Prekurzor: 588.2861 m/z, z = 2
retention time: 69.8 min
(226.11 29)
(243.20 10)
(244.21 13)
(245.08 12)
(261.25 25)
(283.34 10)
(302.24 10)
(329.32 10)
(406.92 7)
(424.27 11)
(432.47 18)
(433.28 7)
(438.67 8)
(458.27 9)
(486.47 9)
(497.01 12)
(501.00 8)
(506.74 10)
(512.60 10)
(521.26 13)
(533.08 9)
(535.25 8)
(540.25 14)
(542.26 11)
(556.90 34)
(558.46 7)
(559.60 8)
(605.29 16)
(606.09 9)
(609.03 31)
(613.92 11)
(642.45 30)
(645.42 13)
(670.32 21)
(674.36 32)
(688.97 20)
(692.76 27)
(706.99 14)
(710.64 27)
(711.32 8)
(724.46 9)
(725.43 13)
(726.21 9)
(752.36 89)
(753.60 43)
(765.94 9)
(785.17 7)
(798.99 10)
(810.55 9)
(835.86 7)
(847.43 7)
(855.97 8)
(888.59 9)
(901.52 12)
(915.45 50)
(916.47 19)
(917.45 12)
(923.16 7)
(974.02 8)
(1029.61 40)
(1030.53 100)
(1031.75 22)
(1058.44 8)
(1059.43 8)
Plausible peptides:
1) [Formyl]-RLC[Carbamidomethyl]FFYNK (fair)
Measured neutral mass: 1174.558 Da
Fragment assignments: 243.20 y2-H2O, 261.25 y2, 424.27 y3, 458.27 b3, 605.29 b4, 606.09 b4 isotope, 752.36 b5, 915.45 b6, 916.47 b6 isotope, 1029.61 b7

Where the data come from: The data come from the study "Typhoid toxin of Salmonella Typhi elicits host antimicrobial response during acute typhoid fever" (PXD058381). Species sampled: Homo sapiens. Plasma proteomics of human participants challenged with wild-type toxigenic or toxin-negative Salmonella Typhi, compared with uninfected baseline samples. The study asks which host proteins are released in response to typhoid toxin during bacteraemia. Peptides were generated by digestion with trypsin. The instrument in this experiment was LTQ Orbitrap Elite; ions were fragmented by CID. Expect fragment mass errors of up to 0.5 m/z.